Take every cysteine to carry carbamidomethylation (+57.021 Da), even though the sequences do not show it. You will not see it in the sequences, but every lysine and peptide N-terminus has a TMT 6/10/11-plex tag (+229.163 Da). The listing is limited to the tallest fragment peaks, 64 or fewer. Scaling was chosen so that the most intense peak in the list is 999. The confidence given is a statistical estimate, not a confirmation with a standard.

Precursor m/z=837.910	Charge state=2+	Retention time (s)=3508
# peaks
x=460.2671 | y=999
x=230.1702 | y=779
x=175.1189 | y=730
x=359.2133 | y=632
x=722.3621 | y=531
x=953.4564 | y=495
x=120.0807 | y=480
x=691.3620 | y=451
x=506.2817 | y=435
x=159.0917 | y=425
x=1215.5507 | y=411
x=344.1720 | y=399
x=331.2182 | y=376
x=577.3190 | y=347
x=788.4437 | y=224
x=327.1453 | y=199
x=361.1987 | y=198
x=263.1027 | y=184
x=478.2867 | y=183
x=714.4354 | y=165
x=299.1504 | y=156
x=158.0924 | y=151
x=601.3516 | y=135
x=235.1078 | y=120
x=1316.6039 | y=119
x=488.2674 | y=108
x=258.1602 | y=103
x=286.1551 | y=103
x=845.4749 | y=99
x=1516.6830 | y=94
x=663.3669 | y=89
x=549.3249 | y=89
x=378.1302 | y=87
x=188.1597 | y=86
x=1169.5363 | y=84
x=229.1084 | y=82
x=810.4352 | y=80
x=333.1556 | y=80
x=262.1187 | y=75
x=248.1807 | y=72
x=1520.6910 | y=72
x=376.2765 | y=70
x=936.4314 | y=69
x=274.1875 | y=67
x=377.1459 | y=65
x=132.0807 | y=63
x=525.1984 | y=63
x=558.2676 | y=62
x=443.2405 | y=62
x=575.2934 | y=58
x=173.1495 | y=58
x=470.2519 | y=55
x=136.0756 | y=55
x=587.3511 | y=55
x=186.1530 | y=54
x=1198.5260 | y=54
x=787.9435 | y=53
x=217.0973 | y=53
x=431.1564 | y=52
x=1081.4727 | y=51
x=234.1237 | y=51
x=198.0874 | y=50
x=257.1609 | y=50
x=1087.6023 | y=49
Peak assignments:
175.1189 y_1+ +R
361.1987 y_2+ +W
460.2671 y_3+ +V
575.2934 y_4+ +D
722.3621 y_5+ +F
1169.5363 y_9+
1316.6039 y_10+ +F
359.2133 b_1+ +E
506.2817 b_2+ +F
577.3190 b_3+ +A
691.3620 b_4+ +N
953.4564 b_6+ +FD
1215.5507 b_8+ +FD
158.0924 y_1-NH3+
344.1720 y_2-NH3+
443.2405 y_3-NH3+
558.2676 y_4-NH3+
1081.4727 y_8-NH3+
488.2674 b_2-H2O+
936.4314 b_6-NH3+
1198.5260 b_8-NH3+
331.2182 a_1+
478.2867 a_2+
549.3249 a_3+
663.3669 a_4+
234.1237 internal-NF-CO
235.1078 internal-FD-CO
258.1602 internal-VW-CO
262.1187 internal-NF
263.1027 internal-FD
286.1551 internal-VW
333.1556 internal-FAN
377.1459 internal-NFD
378.1302 internal-DFD
525.1984 internal-FDFD
120.0807 imm F
159.0917 imm W
230.1702 tag ion
Call: EFANFDFDVWR (almost certain, 99%)
PTMs: only the fixed ones | Molecular formula: C77[13C]4H108N17[15N]O21 | Intensity explained: 81% | Cleavages seen: 9 of 10 | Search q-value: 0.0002 | Protein match: Microtubule-actin cross-linking factor 1 (Macf1, D3ZHV2) | Protein's organism: Rattus norvegicus | Neutral mass: 1673.805 Da

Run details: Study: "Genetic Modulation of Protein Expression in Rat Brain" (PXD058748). Sample: Rattus norvegicus. Sample details: material: whole brain. Digested with trypsin. Fragmentation by HCD; spectra measured on Orbitrap Fusion.